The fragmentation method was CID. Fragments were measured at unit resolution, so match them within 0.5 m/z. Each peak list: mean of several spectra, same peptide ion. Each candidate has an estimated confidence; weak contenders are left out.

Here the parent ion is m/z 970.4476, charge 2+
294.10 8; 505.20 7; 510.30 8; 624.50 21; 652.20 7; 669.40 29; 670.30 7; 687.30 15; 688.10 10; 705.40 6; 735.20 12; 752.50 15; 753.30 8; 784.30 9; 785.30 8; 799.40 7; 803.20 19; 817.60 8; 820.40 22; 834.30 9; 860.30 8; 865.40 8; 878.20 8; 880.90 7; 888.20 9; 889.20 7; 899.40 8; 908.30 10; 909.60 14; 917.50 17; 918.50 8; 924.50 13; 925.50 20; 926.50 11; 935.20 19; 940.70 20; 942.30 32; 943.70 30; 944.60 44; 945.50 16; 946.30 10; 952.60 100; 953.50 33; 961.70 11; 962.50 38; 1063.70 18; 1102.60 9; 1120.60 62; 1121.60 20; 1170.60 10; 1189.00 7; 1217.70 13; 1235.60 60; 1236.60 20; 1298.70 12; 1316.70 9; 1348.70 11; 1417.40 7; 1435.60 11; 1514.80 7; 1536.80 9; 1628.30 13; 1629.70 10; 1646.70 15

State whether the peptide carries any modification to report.
Modifications to report: none.

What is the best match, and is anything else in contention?
SSDNTSLDGTPLQNTDFK
Assignment confidence: 0.99
Close rivals: none

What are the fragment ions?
{"y2": 294.10, "b5": 505.20, "y4": 510.30, "y5": 624.50, "b7-H2O": 687.30, "b7": 705.40, "y6": 752.50, "b8-NH3": 803.20, "b8": 820.40, "b9-NH3": 860.30, "y7": 865.40, "y8-H2O": 944.60, "y8-H2O iso1": 945.50, "parent-H2O^2+": 961.70, "y8": 962.50, "y9": 1063.70, "y10-H2O": 1102.60, "y10": 1120.60, "y10 iso1": 1121.60, "b12-H2O": 1170.60, "y11-H2O": 1217.70, "y11": 1235.60, "y11 iso1": 1236.60, "b13-H2O": 1298.70, "b13": 1316.70, "y12": 1348.70, "y13": 1435.60, "b15-NH3": 1514.80, "y14": 1536.80, "b16-NH3": 1629.70, "b16": 1646.70}

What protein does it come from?
Ubp5-interacting protein ftp105 (ftp105, O13776), residues 659 to 676.